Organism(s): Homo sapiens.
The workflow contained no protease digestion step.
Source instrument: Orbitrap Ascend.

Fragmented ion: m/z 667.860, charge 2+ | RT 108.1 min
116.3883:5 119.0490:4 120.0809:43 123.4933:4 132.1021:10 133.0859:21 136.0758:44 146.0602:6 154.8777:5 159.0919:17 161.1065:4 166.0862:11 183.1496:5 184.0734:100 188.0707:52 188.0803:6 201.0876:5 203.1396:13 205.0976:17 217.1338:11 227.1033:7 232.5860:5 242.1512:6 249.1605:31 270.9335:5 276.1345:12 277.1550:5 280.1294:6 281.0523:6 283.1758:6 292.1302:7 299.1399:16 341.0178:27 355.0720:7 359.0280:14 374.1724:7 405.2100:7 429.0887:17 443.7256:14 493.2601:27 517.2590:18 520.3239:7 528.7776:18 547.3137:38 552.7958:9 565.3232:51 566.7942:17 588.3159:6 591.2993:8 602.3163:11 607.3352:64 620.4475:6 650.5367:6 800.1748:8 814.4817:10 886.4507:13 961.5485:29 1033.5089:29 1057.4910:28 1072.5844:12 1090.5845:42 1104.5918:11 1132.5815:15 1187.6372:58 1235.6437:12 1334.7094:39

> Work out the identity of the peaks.
y1	132.1021
y2	203.1396
y7	814.4817
y8	961.5485
y9	1090.5845
y10	1187.6372
b3	374.1724
b8	1033.5089
b8(2+)	517.2590
b9	1132.5815
b9(2+)	566.7942
b10(2+)	602.3163
y9-H2O	1072.5844
a2	217.1338
a9	1104.5918
precursor	1334.7094
imm. F	120.0809

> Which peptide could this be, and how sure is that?
FPEFERLNVAL
Probability correct: 0.99
Alternatives: none in contention

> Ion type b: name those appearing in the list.
b3, b8, b9 and b10.

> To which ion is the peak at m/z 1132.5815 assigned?
The ion at m/z 1132.5815 is b9, corresponding to the first 9 residues (FPEFERLNV), charge 1+.

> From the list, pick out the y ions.
y1, y2, y7, y8, y9 and y10.

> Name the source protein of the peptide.
Guanylate cyclase soluble subunit alpha-1 (GUCY1A1, Q02108), residues 83 to 93.